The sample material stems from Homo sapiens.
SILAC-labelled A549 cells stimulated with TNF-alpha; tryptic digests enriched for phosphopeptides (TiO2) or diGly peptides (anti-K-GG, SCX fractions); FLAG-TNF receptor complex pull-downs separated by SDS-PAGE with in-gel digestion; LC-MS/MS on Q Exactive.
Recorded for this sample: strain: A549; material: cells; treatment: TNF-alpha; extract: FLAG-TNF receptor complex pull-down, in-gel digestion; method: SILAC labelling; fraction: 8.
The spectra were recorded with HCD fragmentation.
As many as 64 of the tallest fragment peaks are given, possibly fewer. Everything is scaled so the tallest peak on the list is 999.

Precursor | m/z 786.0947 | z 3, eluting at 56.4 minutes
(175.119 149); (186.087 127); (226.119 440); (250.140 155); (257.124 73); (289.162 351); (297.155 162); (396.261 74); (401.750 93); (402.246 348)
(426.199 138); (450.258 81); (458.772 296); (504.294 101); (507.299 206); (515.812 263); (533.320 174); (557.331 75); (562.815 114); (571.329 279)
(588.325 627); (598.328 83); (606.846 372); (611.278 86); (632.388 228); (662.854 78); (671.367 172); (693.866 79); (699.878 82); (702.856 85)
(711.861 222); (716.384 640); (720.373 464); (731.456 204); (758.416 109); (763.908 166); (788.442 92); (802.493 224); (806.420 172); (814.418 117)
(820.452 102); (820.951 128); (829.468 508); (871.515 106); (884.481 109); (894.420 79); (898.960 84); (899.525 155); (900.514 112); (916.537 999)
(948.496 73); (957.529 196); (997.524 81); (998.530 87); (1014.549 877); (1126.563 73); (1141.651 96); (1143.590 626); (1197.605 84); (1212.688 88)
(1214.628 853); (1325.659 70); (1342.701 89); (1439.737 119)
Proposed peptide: KPVAHVVANPQAEGQLQWLNR with an M+1 precursor
Match probability: 90%
Mods: none | Monoisotopic mass: 2354.2607 Da | Matched intensity: 86% | Cleavages seen: 17 of 20 | From protein: Tumor necrosis factor (TNF, P01375) | Location: 87-107 | Protein's organism: Homo sapiens | Residues whose order the peaks leave open: K1-A4
Fragment assignments:
175.119  y1
289.162  y2
402.246  y3
588.325  y4
716.384  y5
829.468  y6
957.529  y7
1014.549  y8
1143.590  y9
1214.628  y10
1439.737  y12
720.373  y12²⁺
396.261  b4
533.320  b5
632.388  b6
731.456  b7
802.493  b8
401.750  b8²⁺
916.537  b9
458.772  b9²⁺
507.299  b10²⁺
1141.651  b11
571.329  b11²⁺
1212.688  b12
606.846  b12²⁺
671.367  b13²⁺
699.878  b14²⁺
763.908  b15²⁺
820.452  b16²⁺
884.481  b17²⁺
997.524  y8-NH3
1126.563  y9-NH3
1197.605  y10-NH3
1325.659  y11-NH3
711.861  y12-NH3²⁺
450.258  b9-NH3²⁺
562.815  b11-NH3²⁺
598.328  b12-NH3²⁺
662.854  b13-NH3²⁺
186.087  internal-AN
226.119  internal-PQ
297.155  internal-PQA
426.199  internal-PQAE
504.294  internal-PVAHV
611.278  internal-PQAEGQ
820.951  b16²⁺ iso1
998.530  y8-NH3 iso1